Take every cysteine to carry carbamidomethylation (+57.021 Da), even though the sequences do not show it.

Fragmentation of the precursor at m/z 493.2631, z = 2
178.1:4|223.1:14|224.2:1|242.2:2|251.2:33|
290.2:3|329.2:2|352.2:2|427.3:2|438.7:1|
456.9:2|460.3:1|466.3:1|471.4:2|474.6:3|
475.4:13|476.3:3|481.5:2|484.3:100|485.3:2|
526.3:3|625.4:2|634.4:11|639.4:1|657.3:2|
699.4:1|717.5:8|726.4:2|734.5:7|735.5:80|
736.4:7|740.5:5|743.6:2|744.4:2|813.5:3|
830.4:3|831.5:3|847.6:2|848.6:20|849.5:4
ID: HLTGTFSSK[Label:13C(6)15N(2)] (prob. 99%)
Modified residues: a heavy SILAC label on K9; Monoisotopic mass: 984.5120 Da; Bond coverage: 5 of 8; Species: Staphylococcus aureus
Peak identities: y3 = 329.2; y6 = 634.4; y7 = 735.5; y8 = 848.6; b2 = 251.2; b6 = 657.3; b7 = 744.4; y7-H2O = 717.5; y8-H2O = 830.4; b7-H2O = 726.4; b8-H2O = 813.5; a2 = 223.1; precursor-H2O++ = 484.3; y7 isotope = 736.4; y8 isotope = 849.5

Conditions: The analysed material came from Staphylococcus aureus subsp. aureus str. Newman. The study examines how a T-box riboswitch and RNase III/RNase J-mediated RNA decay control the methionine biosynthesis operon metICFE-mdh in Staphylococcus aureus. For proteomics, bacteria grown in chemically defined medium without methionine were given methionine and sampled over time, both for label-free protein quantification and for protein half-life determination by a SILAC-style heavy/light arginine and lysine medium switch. Enzyme used for proteolysis: trypsin. Note that fragmentation was by CID. Fragments were measured at unit resolution, so match them within 0.5 m/z.